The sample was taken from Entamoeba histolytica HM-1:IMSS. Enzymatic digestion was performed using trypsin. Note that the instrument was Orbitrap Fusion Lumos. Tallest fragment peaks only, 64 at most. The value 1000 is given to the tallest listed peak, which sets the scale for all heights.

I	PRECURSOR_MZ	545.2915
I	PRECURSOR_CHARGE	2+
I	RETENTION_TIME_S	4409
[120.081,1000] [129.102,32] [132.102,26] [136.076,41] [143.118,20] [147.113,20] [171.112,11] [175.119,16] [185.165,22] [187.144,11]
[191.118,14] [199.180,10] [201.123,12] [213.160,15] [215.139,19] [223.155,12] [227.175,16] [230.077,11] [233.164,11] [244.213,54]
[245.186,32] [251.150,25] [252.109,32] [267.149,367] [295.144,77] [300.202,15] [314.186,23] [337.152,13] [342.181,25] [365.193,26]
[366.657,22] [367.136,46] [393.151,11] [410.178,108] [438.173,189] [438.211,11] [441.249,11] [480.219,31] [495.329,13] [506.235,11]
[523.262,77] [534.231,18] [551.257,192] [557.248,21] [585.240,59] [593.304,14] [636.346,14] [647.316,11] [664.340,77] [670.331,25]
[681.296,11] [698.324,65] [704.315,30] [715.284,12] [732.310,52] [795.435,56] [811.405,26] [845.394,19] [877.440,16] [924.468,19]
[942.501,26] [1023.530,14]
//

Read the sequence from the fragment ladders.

With a charge of 2+, the precursor at m/z 545.2915 amounts to 1088.568 Da as a neutral molecule.

y-ion series, C-terminus onward, starting at 19.018 (water plus a proton):
y1 132.102: +113.084 = L/I
y2 245.186: +113.084 = L/I
y4 495.329: +250.143 = a mass that would fit H + L/I
y? 795.435: +300.106 = a mass that would fit H + Y, or N + W
y? 942.501: +147.066 = F
Gap from the last y ion to MH+: 147.07 = F

With a proton (1.007) as the starting point, the b ladder from the N-terminus reads:
b2 295.144: +294.137 = tentatively F + F
b? 732.310: +437.166 = an unresolved gap
b? 845.394: +113.084 = L/I
Subtract the last b ion from the whole peptide (MH+, less water): 226.17 = tentatively L/I + L/I

Between the cleavages of b 732.310 and y 495.329, by the precursor mass: 137.06 = H

These steps get as far as FF<gap 300.106>HLLL, leaving the gaps open. L = Leu or Ile.

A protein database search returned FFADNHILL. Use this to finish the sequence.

- ADN: calculated 300.107, observed 300.106
Peptide mass: 1088.565 Da (calculated).

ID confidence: 99%
Fragment annotation: 120.081: imm(F), 267.149: a2, 438.173: ADNH internal, 295.144: b2, 795.435: y7, 732.310: b6, 367.136: DNH internal, 252.109: NH internal, 245.186: y2, 480.219: DNHI internal, 704.315: a6, 365.193: NHI internal, 132.102: y1, 942.501: y8, 251.150: HI internal, 366.657: b6++, 845.394: b7, 227.175: y2-H2O, 495.329: y4, 715.284: b6-NH3, 223.155: HI-CO internal, 230.077: DN internal